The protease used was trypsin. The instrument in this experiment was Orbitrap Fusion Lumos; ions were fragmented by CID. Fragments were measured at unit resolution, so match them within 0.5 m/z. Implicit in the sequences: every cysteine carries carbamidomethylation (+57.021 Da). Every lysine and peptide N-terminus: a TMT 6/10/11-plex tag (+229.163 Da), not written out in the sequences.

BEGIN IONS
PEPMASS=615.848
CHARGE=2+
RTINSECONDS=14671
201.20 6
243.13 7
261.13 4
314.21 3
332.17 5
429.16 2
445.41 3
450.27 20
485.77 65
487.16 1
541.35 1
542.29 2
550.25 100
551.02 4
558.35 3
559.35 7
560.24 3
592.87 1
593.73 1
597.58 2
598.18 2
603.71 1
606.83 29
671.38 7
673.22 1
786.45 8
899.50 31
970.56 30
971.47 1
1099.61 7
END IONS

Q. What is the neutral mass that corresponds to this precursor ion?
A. The calculation (m/z − 1.00728) × 2 returns 1229.681 Da.

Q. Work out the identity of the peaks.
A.
- y2-18, 243.13
- y2, 261.13
- y3-18, 314.21
- y3, 332.17
- y4, 445.41
- y5-18, 542.29
- b3, 558.35
- precursor-18^2+, 606.83
- b4, 671.38
- b5, 786.45
- b6, 899.50
- b7, 970.56
- b7 isotope, 971.47
- b8, 1099.61

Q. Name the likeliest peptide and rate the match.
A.
- AWALDIAEL - secure, 99%

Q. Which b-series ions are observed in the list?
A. b3, b4, b5, b6, b7 and b8.

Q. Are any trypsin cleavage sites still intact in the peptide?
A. It has none.

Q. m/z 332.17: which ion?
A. m/z 332.17, ion y3, the last 3 residues (AEL), charge 1+.

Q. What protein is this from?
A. Alanine aminotransferase 1 (Gpt, P25409), residues 213 to 221.